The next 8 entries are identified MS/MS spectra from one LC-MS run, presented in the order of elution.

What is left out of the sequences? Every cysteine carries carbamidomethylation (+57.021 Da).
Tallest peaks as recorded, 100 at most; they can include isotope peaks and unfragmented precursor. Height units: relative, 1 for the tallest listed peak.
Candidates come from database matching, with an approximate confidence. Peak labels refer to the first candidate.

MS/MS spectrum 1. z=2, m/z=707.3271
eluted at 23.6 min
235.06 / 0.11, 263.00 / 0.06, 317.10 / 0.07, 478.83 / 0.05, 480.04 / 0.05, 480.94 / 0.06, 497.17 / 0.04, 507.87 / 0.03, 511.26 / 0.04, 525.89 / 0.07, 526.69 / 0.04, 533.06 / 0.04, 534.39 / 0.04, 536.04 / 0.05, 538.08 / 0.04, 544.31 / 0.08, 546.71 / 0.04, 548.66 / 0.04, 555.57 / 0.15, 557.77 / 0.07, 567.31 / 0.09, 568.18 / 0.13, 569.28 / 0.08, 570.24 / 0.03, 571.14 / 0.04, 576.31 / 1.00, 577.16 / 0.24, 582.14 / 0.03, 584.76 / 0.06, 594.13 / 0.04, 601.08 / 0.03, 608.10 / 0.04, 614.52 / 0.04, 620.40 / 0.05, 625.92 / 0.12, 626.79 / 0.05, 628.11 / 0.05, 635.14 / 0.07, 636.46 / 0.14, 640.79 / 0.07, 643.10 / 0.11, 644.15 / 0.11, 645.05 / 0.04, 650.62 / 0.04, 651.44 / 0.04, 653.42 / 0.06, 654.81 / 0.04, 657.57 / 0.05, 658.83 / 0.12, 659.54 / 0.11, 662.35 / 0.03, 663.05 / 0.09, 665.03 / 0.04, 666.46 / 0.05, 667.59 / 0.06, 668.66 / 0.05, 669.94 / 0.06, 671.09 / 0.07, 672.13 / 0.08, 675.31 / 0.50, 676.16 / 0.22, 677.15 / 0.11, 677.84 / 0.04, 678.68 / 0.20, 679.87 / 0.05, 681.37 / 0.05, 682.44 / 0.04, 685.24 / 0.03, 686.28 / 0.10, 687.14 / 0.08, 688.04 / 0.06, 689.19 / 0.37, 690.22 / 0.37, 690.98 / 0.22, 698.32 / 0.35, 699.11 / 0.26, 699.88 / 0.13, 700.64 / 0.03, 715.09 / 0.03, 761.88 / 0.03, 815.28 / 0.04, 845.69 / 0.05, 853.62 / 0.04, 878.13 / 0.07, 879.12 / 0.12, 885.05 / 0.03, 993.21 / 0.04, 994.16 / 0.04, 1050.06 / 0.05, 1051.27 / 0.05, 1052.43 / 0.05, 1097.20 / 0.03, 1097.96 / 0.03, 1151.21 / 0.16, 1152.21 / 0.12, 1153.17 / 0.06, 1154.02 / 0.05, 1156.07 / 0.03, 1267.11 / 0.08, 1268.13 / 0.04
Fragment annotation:
317.10 → y3 +AVK
511.26 → y5 +GH
568.18 → y6 +G
993.21 → y9 +DYM[+15.9949]
1151.21 → y11 +TG
576.31 → y11^2
625.92 → y12^2 +V
263.00 → b2 +YV
536.04 → b5 +TGD
1097.20 → b10
567.31 → y11-H2O^2
235.06 → a2
698.32 → precursor-H2O^2
1152.21 → y11 13C
Interpretation: YVTGDYM[+15.9949]GGHAVK (0.99)
PTMs: oxidation on M7 | Error: +0.1 ppm | Measured neutral mass: 1412.640 Da

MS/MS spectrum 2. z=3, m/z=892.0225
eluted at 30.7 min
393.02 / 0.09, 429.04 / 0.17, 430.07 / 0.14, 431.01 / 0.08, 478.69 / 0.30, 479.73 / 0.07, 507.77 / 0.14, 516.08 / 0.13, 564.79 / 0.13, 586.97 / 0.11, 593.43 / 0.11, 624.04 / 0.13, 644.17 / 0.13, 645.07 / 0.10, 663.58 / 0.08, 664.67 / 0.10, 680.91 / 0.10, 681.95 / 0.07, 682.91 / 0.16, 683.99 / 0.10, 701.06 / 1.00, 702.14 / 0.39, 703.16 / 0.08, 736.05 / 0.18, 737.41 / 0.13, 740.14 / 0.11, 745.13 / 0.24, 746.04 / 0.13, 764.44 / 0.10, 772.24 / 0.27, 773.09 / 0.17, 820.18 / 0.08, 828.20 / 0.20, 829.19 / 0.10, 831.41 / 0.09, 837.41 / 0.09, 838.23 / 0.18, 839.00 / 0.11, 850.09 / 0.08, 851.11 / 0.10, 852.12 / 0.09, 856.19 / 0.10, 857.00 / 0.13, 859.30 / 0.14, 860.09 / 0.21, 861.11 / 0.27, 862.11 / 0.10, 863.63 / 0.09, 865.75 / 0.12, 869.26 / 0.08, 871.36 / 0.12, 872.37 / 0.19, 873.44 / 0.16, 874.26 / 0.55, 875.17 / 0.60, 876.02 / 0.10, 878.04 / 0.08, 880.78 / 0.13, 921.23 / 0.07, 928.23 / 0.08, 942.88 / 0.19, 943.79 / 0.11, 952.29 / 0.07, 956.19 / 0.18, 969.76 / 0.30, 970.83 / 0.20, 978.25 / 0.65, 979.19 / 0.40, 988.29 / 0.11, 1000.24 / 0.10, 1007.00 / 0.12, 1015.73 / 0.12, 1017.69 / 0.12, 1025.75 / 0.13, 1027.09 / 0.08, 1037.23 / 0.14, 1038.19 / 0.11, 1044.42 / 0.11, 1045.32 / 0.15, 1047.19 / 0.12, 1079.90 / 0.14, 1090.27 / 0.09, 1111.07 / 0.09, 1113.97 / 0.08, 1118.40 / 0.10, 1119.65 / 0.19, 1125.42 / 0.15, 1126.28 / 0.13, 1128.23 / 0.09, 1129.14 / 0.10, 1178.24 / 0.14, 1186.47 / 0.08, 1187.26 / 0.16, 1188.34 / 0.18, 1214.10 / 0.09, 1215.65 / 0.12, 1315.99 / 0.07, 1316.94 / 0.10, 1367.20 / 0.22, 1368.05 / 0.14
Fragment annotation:
429.04 → y5
516.08 → y6 +S
586.97 → y7 +A
644.17 → y8 +G
701.06 → y9 +G
772.24 → y10 +A
859.30 → y11 +S
956.19 → y12 +P
1128.23 → y14 +DG
745.13 → y17^2 +MDD
1025.75 → y24^2
1118.40 → y27^2 +GGA
624.04 → b6
1000.24 → b10
831.41 → b17^2
952.29 → b20^2 +GPS
1015.73 → b22^2 +AG
1044.42 → b23^2 +G
1079.90 → b24^2 +A
1187.26 → b27^2 +SGA
978.25 → b21-H2O^2
702.14 → y9 13C
773.09 → y10 13C
Interpretation: M[+15.9949]YQGGAGGDM[+15.9949]GGAMDDDGPSAGGASGAGPK (0.95)
PTMs: oxidation on M1 and oxidation on M10 | Error: +3.0 ppm | Measured neutral mass: 2673.046 Da

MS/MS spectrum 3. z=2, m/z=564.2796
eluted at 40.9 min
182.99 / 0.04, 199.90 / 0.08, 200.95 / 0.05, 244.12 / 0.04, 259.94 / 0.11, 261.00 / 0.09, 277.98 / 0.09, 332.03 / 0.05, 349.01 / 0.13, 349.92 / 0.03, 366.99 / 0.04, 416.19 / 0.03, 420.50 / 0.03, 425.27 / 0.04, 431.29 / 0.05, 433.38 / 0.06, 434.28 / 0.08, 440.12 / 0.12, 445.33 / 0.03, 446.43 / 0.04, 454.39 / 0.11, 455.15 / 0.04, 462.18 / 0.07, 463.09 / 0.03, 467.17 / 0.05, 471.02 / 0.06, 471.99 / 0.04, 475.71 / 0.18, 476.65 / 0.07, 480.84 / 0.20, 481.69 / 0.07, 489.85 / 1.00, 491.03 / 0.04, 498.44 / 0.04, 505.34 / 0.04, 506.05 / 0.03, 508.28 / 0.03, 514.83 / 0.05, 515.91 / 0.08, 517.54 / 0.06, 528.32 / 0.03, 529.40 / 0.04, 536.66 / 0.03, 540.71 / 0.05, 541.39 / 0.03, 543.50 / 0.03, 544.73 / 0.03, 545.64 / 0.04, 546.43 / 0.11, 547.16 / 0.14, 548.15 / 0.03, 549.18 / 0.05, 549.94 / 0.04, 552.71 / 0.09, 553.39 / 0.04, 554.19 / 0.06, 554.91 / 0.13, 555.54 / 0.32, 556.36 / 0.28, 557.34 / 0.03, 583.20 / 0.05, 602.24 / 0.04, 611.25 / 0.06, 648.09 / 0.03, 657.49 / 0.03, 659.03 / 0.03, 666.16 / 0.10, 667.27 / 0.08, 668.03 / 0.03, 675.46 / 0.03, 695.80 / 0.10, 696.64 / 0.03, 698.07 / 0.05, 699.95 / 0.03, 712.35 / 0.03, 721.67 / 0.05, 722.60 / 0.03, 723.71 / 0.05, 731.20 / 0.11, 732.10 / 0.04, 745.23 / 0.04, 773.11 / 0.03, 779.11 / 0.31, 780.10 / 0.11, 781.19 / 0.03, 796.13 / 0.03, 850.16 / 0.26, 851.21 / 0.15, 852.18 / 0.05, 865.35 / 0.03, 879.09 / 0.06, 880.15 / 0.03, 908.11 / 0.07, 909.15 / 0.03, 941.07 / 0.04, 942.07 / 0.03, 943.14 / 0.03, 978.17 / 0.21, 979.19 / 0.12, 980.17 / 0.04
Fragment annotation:
277.98 → y2 +QM
349.01 → y3 +A
666.16 → b7
779.11 → b8 +L
850.16 → b9 +A
978.17 → b10 +Q
489.85 → b10^2
259.94 → y2-H2O
648.09 → b7-H2O
555.54 → precursor-H2O^2
780.10 → b8 13C
851.21 → b9 13C
979.19 → b10 13C
Interpretation: VSGGDHILAQM (0.99)
PTMs: none | Error: +0.5 ppm | Measured neutral mass: 1126.545 Da

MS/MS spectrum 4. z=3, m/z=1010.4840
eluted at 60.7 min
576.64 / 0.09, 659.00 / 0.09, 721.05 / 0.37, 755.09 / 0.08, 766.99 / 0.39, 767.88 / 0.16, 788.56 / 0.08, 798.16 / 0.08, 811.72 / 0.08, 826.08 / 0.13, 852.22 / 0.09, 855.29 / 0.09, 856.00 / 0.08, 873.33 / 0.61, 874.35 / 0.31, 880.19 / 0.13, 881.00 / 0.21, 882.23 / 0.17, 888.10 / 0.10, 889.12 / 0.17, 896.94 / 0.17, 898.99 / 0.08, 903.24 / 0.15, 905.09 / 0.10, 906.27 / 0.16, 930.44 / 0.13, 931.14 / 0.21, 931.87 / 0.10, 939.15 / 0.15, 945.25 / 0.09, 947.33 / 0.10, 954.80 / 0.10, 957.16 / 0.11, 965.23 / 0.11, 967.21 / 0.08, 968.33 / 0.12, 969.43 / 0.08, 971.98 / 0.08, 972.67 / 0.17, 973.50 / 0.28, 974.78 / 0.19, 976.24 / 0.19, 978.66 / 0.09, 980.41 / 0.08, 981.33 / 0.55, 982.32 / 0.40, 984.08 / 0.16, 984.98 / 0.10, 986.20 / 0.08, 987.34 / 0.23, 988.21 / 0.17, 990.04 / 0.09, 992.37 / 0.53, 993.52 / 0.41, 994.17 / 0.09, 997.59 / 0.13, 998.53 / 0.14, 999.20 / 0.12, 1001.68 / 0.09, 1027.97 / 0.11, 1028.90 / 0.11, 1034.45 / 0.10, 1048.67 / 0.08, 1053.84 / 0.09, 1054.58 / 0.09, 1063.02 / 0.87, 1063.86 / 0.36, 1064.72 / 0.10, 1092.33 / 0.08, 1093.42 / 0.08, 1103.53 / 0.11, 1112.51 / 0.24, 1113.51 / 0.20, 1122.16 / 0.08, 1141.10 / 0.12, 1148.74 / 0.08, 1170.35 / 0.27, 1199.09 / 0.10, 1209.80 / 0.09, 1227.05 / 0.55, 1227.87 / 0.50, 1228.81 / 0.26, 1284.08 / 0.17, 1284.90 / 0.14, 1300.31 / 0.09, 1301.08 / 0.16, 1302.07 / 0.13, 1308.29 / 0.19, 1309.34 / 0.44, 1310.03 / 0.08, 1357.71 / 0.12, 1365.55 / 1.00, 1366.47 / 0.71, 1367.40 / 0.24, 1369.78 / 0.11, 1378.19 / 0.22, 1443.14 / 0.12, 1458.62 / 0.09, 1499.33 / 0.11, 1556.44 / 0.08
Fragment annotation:
766.99 → y15^2
873.33 → y17^2 +GR
931.14 → y18^2 +D
981.33 → y19^2 +T
1063.02 → y20^2 +Y
1112.51 → y21^2 +V
1227.05 → y23^2 +ND
1365.55 → y25^2 +NY
1458.62 → y26^2 +W
798.16 → b13^2
1122.16 → b20^2
1378.19 → b25^2
1170.35 → y22^2 or b21-H2O^2
Interpretation: IWNYNDVYTDGRPTQGGFASNVIADQK (0.99)
PTMs: none | Error: -0.4 ppm | Measured neutral mass: 3028.430 Da

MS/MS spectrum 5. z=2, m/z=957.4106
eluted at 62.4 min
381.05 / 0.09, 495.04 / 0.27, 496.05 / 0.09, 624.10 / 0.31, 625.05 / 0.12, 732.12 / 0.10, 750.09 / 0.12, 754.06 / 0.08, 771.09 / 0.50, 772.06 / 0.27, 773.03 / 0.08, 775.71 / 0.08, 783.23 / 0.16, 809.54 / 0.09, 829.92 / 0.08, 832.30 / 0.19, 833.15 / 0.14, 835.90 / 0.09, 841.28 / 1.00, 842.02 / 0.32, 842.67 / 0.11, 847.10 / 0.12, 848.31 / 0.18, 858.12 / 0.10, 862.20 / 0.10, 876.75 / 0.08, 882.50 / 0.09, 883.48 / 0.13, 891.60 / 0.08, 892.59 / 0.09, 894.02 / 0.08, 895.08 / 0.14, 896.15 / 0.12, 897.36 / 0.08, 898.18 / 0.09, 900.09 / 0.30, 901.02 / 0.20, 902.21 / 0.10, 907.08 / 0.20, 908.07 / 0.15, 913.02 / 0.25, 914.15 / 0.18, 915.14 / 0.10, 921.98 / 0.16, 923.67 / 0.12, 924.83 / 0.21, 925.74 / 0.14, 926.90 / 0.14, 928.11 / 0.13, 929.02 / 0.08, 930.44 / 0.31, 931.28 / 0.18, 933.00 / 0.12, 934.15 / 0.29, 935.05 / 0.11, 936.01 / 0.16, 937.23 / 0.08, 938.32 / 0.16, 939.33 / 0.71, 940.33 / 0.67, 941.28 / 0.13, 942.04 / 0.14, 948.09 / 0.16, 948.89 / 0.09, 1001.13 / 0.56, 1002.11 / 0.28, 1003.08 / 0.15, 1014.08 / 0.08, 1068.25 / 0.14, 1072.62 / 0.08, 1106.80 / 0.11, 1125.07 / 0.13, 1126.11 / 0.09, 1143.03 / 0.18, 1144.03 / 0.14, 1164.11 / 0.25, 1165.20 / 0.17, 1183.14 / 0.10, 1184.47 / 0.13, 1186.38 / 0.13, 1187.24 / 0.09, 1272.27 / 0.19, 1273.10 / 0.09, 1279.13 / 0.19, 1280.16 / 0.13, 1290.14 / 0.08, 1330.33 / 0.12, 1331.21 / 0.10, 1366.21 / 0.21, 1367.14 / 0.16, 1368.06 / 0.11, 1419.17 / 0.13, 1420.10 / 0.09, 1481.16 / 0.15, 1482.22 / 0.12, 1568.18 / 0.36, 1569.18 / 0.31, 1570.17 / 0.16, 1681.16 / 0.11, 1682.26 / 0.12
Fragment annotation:
381.05 → y3 +FSK
495.04 → y4 +N
624.10 → y5 +E
771.09 → y6 +F
900.09 → y7 +E
1001.13 → y8 +T
1164.11 → y9 +Y
1279.13 → y10 +D
1366.21 → y11 +S
1481.16 → y12 +D
1568.18 → y13 +S
841.28 → y14^2 +I
750.09 → b7
913.02 → b8 +Y
1014.08 → b9 +T
1143.03 → b10 +E
1290.14 → b11 +F
1419.17 → b12 +E
754.06 → y6-NH3
775.71 → y13-H2O^2
895.08 → b8-H2O
1125.07 → b10-H2O
1272.27 → b11-H2O
732.12 → b7-H2O or y12-H2O^2
948.09 → precursor-H2O^2
496.05 → y4 13C
625.05 → y5 13C
772.06 → y6 13C
901.02 → y7 13C
914.15 → b8 13C
1002.11 → y8 13C
1126.11 → b10-H2O 13C
1144.03 → b10 13C
1165.20 → y9 13C
1273.10 → b11-H2O 13C
1280.16 → y10 13C
1367.14 → y11 13C
1420.10 → b12 13C
1482.22 → y12 13C
1569.18 → y13 13C
Interpretation: TMISDSDYTEFENFSK (0.99)
PTMs: none | Error: +1.6 ppm | Measured neutral mass: 1912.807 Da

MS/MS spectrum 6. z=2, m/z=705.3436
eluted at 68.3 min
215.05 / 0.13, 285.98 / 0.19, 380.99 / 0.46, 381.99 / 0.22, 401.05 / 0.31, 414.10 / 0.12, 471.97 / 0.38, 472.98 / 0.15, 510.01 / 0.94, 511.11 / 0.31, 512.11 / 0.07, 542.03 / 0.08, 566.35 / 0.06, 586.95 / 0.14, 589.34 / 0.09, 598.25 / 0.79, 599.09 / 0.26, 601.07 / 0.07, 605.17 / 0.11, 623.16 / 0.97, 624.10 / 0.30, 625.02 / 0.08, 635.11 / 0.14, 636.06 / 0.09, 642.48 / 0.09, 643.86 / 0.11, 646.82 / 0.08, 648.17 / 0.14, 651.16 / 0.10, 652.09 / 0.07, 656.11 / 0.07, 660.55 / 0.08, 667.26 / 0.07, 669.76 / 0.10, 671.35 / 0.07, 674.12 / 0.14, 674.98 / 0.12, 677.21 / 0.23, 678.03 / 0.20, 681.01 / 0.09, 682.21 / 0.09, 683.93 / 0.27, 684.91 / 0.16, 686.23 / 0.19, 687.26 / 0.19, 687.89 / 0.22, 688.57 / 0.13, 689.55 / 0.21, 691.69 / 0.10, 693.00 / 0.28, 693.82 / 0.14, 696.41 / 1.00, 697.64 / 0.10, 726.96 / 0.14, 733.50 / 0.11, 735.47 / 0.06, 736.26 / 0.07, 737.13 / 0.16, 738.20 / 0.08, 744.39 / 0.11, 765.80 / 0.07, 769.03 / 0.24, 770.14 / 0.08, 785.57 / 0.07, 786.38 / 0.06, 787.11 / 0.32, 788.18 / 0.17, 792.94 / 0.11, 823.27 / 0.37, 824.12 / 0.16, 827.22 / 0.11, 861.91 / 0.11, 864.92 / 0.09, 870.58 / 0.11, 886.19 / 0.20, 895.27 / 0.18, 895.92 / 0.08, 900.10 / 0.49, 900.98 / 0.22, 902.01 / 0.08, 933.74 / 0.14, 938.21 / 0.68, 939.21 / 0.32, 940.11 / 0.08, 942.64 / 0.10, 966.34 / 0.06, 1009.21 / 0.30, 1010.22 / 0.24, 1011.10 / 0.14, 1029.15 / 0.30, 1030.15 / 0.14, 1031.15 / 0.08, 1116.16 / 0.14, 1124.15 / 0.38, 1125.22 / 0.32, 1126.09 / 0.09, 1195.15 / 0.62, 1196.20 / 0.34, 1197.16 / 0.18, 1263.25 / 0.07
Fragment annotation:
380.99 → y3 +SFK
510.01 → y4 +E
623.16 → y5 +I
736.26 → y6 +L
823.27 → y7 +S
938.21 → y8 +D
1009.21 → y9 +A
1124.15 → y10 +D
598.25 → y11^2 +A
285.98 → b3 +DVA
401.05 → b4 +D
471.97 → b5 +A
586.95 → b6 +D
674.12 → b7 +S
787.11 → b8 +L
900.10 → b9 +I
1029.15 → b10 +E
1263.25 → b12 +SF
656.11 → b7-H2O
769.03 → b8-H2O
696.41 → precursor-H2O^2
472.98 → b5 13C
511.11 → y4 13C
624.10 → y5 13C
770.14 → b8-H2O 13C
788.18 → b8 13C
824.12 → y7 13C
900.98 → b9 13C
939.21 → y8 13C
1010.22 → y9 13C
1030.15 → b10 13C
1125.22 → y10 13C
Interpretation: DVADADSLIESFK (0.99)
PTMs: none | Error: +0.3 ppm | Measured neutral mass: 1408.673 Da

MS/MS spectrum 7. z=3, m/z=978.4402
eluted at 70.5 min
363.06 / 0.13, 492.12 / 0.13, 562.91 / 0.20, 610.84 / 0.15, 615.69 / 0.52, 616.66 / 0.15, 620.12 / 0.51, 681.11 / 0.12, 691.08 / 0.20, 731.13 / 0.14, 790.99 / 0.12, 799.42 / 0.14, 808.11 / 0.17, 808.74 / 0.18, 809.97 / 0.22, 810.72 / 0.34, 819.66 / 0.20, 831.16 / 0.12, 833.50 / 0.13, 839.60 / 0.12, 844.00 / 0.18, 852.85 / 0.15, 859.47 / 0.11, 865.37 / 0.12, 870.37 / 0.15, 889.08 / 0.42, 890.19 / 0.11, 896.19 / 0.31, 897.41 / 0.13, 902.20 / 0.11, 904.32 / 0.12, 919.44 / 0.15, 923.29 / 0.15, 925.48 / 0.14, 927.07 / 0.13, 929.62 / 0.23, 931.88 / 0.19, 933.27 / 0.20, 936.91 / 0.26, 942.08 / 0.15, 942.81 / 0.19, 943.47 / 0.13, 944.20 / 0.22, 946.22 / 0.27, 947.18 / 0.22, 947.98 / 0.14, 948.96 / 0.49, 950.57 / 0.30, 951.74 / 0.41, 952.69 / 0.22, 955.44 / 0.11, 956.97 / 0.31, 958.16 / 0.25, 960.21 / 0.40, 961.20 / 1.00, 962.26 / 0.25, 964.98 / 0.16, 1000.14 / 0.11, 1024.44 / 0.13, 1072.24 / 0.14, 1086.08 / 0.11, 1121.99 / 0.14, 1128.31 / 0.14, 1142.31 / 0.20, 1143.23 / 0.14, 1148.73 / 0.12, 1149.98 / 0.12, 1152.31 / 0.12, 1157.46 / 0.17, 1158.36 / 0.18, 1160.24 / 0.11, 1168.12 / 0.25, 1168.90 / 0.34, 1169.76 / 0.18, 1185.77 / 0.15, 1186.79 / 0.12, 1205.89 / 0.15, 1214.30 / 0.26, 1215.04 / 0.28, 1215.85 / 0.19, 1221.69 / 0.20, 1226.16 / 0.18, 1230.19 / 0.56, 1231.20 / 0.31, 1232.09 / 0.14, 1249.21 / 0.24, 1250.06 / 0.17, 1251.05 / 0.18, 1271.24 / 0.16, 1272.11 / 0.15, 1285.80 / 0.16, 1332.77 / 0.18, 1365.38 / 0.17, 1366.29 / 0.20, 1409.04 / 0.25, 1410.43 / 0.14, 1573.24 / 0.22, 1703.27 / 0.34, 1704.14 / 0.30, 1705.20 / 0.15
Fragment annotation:
562.91 → y5
620.12 → y6 +G
691.08 → y7 +A
948.96 → y9 +EE
1230.19 → y12 +PAL
615.69 → y12^2
681.11 → y13^2 +M
896.19 → y17^2
1410.43 → y27^2
1000.14 → b9
1142.31 → b11 +AA
1271.24 → b12 +E
1703.27 → b16
1121.99 → b21^2
1157.46 → b22^2 +A
1185.77 → b23^2 +G
1285.80 → b25^2 +AE
1143.23 → b11 13C
1231.20 → y12 13C
1272.11 → b12 13C
1704.14 → b16 13C
Interpretation: LGLSIEEEEAAEDADMPALEEAGAEESK (0.90)
PTMs: none | Error: -1.1 ppm | Measured neutral mass: 2932.299 Da

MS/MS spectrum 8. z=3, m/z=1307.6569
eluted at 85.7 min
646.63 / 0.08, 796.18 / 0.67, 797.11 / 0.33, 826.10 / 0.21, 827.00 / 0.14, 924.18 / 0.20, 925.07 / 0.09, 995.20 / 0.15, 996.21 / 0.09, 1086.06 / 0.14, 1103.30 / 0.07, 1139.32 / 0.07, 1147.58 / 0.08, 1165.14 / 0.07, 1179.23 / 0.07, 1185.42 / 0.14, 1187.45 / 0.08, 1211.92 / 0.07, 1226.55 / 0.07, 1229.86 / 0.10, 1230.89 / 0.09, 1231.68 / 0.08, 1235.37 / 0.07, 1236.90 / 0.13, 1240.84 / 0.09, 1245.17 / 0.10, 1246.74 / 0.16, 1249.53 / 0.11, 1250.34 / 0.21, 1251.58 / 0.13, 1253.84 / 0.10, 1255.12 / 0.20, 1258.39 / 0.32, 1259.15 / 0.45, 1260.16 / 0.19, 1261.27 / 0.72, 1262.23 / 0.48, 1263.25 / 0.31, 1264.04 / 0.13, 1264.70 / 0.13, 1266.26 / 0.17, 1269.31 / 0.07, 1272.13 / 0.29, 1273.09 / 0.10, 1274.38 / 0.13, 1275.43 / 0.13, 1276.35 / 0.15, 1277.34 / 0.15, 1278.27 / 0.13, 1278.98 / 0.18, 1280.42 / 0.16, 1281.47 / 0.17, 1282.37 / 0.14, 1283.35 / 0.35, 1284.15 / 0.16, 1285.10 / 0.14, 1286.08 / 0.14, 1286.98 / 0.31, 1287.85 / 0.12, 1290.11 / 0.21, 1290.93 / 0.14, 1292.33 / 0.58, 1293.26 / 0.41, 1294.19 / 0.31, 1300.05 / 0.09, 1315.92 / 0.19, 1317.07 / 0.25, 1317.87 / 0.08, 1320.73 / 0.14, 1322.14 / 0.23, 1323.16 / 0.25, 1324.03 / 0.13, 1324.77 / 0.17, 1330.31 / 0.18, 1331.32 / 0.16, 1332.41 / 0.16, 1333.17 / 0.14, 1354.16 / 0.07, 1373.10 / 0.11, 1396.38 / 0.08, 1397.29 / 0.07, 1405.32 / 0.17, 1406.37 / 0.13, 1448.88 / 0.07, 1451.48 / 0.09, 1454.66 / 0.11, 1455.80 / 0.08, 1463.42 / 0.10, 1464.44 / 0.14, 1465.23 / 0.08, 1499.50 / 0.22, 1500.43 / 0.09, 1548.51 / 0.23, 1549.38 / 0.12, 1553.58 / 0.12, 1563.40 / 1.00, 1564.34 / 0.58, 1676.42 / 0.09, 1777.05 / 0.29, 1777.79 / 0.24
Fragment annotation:
796.18 → y8
924.18 → y9 +Q
995.20 → y10 +A
1292.33 → y13 +PSL
826.10 → b8
1187.45 → b11 +PYT
1103.30 → b20^2
1258.39 → b22^2 +YF
1463.42 → b26^2
1563.40 → b28^2 +AQ
1274.38 → y13-H2O
1275.43 → y13-NH3
1332.41 → b12-H2O
1499.50 → y27^2 or b27^2
797.11 → y8 13C
827.00 → b8 13C
925.07 → y9 13C
996.21 → y10 13C
1293.26 → y13 13C
Interpretation: RAVEAEGIPYTYVSSNYFASYFLPSLAQPGATTPPR (0.90)
PTMs: none | Error: +1.7 ppm | Measured neutral mass: 3919.949 Da

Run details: Digestion enzyme: trypsin. Fragmentation technique: CID. Fragment m/z values are accurate only to about 0.5.